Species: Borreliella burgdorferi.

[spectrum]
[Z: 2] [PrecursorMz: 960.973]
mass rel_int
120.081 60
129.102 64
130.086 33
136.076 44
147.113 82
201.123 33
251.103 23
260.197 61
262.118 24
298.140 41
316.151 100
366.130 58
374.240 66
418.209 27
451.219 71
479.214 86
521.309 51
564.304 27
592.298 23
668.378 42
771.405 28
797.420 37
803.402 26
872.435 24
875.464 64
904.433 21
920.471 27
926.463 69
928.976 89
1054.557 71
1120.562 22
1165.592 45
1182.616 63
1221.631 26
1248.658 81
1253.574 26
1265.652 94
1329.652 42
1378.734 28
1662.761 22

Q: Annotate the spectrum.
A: 147.113 (y1), 260.197 (y2), 374.240 (y3), 521.309 (y4), 668.378 (y5), 797.420 (y6), 926.463 (y7), 1054.557 (y8), 1182.616 (y9), 1329.652 (y10), 803.402 (y12++), 904.433 (y14++), 201.123 (b2), 316.151 (b3), 479.214 (b4), 592.298 (b5), 1253.574 (b10), 129.102 (y1-H2O), 130.086 (y1-NH3), 1165.592 (y9-NH3), 1265.652 (y10-CH4SO), 1378.734 (y11-CH4SO), 771.405 (y12-CH4SO++), 872.435 (y14-CH4SO++), 298.140 (b3-H2O), 451.219 (a4), 564.304 (a5), 928.976 (p-CH4SO++), 262.118 (internal-FN), 366.130 (internal-SDY), 120.081 (immonium F), 136.076 (immonium Y)

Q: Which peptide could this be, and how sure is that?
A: {"ISDYLM(ox)QKEEFFNIK": "firm"}

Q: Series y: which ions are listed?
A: y1, y2, y3, y4, y5, y6, y7, y8, y9, y10, y12 and y14.

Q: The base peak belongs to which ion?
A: Identity of m/z 316.151: b3 - the first 3 residues (ISD), charge 1+.

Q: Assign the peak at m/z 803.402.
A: m/z 803.402 is assigned as y12++, that is, the last 12 residues (YLMQKEEFFNIK), charge 2+.

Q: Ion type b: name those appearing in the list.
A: b2, b3, b4, b5 and b10.